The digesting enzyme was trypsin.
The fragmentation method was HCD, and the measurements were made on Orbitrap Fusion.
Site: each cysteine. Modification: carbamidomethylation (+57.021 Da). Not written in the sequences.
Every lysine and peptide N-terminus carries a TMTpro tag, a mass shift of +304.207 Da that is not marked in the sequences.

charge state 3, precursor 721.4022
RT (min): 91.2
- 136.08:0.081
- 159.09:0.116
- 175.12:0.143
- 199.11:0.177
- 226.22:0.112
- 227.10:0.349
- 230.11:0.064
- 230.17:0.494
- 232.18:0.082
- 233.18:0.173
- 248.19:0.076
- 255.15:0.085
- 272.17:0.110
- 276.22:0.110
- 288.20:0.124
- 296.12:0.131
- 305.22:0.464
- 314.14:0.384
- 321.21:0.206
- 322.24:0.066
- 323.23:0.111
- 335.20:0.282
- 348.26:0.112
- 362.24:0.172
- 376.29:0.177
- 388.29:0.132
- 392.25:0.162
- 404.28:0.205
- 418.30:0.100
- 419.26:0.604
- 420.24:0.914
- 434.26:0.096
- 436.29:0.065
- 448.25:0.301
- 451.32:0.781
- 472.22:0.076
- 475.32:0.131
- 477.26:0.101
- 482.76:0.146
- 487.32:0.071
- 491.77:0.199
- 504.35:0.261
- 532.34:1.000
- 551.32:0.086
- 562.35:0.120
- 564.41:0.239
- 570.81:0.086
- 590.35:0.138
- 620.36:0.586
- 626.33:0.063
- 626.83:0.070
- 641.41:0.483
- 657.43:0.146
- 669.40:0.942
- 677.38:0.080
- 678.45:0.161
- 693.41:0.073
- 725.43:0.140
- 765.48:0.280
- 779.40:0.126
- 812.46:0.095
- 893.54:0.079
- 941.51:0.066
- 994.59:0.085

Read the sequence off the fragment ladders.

Precursor m/z = 721.4022, charge = 3+, neutral mass = 2161.185 Da.

In the y series, reading runs from the C-terminus and begins at water plus a proton (19.018):
y1 451.32: +432.30 = K(+304.21)
y2 564.41: +113.09 = L/I
y3 678.45: +114.04 = N
y4 765.48: +87.03 = S
y5 893.54: +128.06 = Q
y6 994.59: +101.05 = T
Gap between the last y ion and the whole peptide (MH+): 1167.60 = residues left unassigned

Reading from the N-terminal end, the b series starts at a proton (1.007):
b1 419.26: +418.25 = N with the terminal +304.21
b2 532.34: +113.08 = L/I
b3 669.40: +137.06 = H

b 669.40 plus y 994.59 differs from the neutral mass plus two protons by 499.21 = residues left unassigned

What the steps support is NLH[499.21 Da]TQSNLK; they leave the rest open. Leu and Ile weigh the same, so both are written L.

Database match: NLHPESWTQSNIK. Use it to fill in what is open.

499.21 Da is PESW, whose residues add up to 499.207.
Whole peptide: calculated 2161.178 Da, measured 2161.185.

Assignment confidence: firm
Peak annotations: 451.32 (y1 +K) | 564.41 (y2 +I) | 678.45 (y3 +N) | 765.48 (y4 +S) | 893.54 (y5 +Q) | 994.59 (y6 +T) | 419.26 (b1 +N) | 532.34 (b2 +L) | 669.40 (b3 +H) | 335.20 (b3^2+) | 448.25 (b5^2+ +PE) | 491.77 (b6^2+ +S) | 482.76 (b6-H2O^2+) | 626.33 (b8-H2O^2+) | 504.35 (a2) | 641.41 (a3) | 199.11 (int(PE-CO)) | 227.10 (int(PE)) | 230.11 (int(TQ)) | 296.12 (int(PES-H2O)) | 314.14 (int(PES)) | 159.09 (imm(W)) | 305.22 (whole tag) | 626.83 (b8-H2O^2+ isotope)